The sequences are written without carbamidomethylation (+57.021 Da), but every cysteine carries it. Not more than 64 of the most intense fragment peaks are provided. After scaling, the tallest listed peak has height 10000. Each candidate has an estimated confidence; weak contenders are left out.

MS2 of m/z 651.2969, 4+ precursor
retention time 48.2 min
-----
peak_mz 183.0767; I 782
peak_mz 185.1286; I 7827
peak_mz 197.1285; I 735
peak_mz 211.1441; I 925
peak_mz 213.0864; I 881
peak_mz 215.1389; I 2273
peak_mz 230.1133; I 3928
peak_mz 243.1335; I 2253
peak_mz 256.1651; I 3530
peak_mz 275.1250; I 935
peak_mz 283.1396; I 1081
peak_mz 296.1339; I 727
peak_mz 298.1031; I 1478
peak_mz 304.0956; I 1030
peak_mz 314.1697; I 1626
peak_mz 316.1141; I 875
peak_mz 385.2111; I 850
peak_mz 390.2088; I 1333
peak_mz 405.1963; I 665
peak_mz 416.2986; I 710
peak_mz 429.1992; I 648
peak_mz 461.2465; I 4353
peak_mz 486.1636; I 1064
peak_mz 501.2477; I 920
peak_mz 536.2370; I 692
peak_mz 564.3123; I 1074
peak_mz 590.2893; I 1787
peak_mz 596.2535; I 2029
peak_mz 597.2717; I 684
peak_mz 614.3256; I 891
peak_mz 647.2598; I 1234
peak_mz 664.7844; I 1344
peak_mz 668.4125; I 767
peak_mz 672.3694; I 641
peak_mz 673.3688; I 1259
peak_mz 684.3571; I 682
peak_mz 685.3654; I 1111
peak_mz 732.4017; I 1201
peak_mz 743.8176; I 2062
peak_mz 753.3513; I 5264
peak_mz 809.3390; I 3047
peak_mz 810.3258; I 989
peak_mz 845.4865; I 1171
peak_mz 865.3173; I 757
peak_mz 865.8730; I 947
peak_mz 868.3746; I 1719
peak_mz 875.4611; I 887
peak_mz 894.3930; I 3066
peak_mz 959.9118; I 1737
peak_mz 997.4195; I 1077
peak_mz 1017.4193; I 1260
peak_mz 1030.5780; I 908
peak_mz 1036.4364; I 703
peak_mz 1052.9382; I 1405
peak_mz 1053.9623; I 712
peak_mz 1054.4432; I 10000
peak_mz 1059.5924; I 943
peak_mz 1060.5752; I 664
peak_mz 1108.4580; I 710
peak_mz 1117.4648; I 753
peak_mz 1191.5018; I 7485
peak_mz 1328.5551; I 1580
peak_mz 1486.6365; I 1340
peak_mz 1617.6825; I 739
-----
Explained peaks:
185.1286  b2
215.1389  internal-LE-CO
243.1335  internal-LE
256.1651  b3
275.1250  internal-HH
296.1339  internal-GTH
298.1031  internal-EAD-H2O
304.0956  internal-DMG
314.1697  internal-ALE
316.1141  internal-EAD
385.2111  internal-AALE
390.2088  y3
429.1992  internal-LEAD
461.2465  y4
590.2893  y5
596.2535  y10 2+
664.7844  y11 2+
684.3571  b7
743.8176  y13 2+
753.3513  y6
809.3390  y14 2+
865.8730  y15 2+
868.3746  y7
894.3930  y16 2+
959.9118  y17 2+
997.4195  y8
1017.4193  y18 2+
1036.4364  y9-H2O
1052.9382  y19 2+
1054.4432  y9
1108.4580  y20-H2O 2+
1117.4648  y20 2+
1191.5018  y10
1328.5551  y11
1486.6365  y13
1617.6825  y14
Candidates, best first:
1. LAALEADMGLMGTHHGEDYEASQR | 99%
Monoisotopic mass: 2601.1588 Da
Mass error: -0.1 ppm
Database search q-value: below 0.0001
From protein: Uncharacterized protein (LMXM_30_1680, E9B1W8)
Taxon: Leishmania mexicana
Residues whose order the peaks leave open: L1-A2, G12-T13, S22-R24

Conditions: Sample species: Leishmania mexicana MHOM/GT/2001/U1103. The sample: strain: MHOM/GT/2001/U1103 Cas9 T7; material: flagellar skeletons (axonemes) of promastigotes; genotype: parental (Cas9 T7); extract: detergent- and salt-insoluble flagellar skeleton fraction. Proteolytic enzyme: trypsin. Peptides were fragmented with HCD and the spectra were recorded on Q Exactive.